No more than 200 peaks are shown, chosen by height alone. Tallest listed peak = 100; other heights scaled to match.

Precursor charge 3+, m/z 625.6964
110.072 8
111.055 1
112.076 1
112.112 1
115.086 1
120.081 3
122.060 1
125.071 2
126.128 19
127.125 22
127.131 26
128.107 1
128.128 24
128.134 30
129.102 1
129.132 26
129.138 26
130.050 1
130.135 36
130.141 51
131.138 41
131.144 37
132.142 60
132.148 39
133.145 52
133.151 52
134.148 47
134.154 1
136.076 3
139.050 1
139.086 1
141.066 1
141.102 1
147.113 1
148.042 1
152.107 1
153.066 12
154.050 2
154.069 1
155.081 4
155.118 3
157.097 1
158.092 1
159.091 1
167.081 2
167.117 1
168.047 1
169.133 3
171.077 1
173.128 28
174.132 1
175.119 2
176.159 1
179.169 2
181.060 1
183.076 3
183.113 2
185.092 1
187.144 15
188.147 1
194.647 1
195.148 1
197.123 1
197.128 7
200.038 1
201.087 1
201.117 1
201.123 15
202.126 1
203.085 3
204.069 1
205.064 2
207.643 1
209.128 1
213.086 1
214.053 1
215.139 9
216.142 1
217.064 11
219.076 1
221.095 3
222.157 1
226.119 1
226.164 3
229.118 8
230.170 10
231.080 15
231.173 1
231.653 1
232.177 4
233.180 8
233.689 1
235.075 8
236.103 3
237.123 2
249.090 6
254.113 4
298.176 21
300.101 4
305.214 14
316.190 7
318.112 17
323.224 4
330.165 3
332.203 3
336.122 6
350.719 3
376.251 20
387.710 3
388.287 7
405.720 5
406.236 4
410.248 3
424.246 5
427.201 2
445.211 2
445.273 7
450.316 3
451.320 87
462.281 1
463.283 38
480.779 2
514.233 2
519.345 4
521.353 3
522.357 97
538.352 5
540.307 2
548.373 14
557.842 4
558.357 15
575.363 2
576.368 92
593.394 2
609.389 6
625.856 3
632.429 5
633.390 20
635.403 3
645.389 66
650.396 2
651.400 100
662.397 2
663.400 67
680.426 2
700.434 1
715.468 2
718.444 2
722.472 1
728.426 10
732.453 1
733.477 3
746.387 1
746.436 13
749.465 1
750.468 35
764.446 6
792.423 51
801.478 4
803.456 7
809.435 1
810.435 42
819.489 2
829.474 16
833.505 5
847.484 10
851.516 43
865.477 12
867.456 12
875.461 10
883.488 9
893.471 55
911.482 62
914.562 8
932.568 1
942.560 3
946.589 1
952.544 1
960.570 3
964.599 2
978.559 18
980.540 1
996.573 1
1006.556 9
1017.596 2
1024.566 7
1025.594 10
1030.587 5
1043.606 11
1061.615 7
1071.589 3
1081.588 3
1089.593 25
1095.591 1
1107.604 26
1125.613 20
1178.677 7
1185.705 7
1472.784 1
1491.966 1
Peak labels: 451.320 is y1, 226.164 is y1^2+, 522.357 is y2, 651.400 is y3, 750.468 is y4, 851.516 is y5, 964.599 is y6, 376.251 is b1, 463.283 is b2, 576.368 is b3, 663.400 is b4, 810.435 is b5, 911.482 is b6, 1024.566 is b7, 1125.613 is b8, 633.390 is y3-H2O, 732.453 is y4-H2O, 833.505 is y5-H2O, 946.589 is y6-H2O, 445.273 is b2-H2O, 558.357 is b3-H2O, 645.389 is b4-H2O, 746.436 is b5-CH4SO, 792.423 is b5-H2O, 847.484 is b6-CH4SO, 893.471 is b6-H2O, 960.570 is b7-CH4SO, 1006.556 is b7-H2O, 1061.615 is b8-CH4SO, 1107.604 is b8-H2O, 548.373 is a3, 635.403 is a4, 883.488 is a6, 996.573 is a7, 173.128 is internal SI-CO, 183.076 is internal EA-H2O, 183.113 is internal SI-H2O, 187.144 is internal TL-CO, 197.128 is internal TL-H2O, 201.087 is internal EA, 201.123 is internal SI, 215.139 is internal TL, 217.064 is internal SM[+15.9949]-H2O, 221.095 is internal M[+15.9949]T-CO, 229.118 is internal VE, 231.080 is internal M[+15.9949]T-H2O, 235.075 is internal SM[+15.9949], 249.090 is internal M[+15.9949]T, 318.112 is internal SM[+15.9949]T-H2O, 330.165 is internal TVE, 336.122 is internal SM[+15.9949]T, 305.214 is whole tag, 126.128 is tag reporter, 127.125 is tag reporter, 127.131 is tag reporter, 128.128 is tag reporter, 128.134 is tag reporter, 129.132 is tag reporter, 129.138 is tag reporter, 130.135 is tag reporter, 130.141 is tag reporter, 131.138 is tag reporter, 131.144 is tag reporter, 132.142 is tag reporter, 132.148 is tag reporter, 133.145 is tag reporter, 133.151 is tag reporter, 134.148 is tag reporter, 134.154 is tag reporter, 174.132 is internal SI-CO M+1, 188.147 is internal TL-CO M+1, 202.126 is internal SI M+1, 216.142 is internal TL M+1
Proposed peptide: [+304.2071]-ASISM[+15.9949]TLTVEAK[+304.2071]
Confidence: 99%
Next best: -
Elemental formula: C69[13C]14H145N15[15N]4O26S | Calculated mass: 1874.0680 Da | Precursor mass error: -0.3 ppm | From protein: Titin (TTN, A0A9F5I8Y1) | Position in protein: 1519-1530 | Protein's organism: Python bivittatus | Measured neutral mass: 1874.067 Da

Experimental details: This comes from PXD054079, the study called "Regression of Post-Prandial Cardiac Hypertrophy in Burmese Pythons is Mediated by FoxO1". Species sampled: Python bivittatus. Experimental condition: material: heart ventricle tissue; mixed: pooled feeding timepoints (TMT multiplex). Proteolysis was carried out with trypsin. Source instrument: Q Exactive HF-X. Note that fragments of known charge are reported as if singly charged.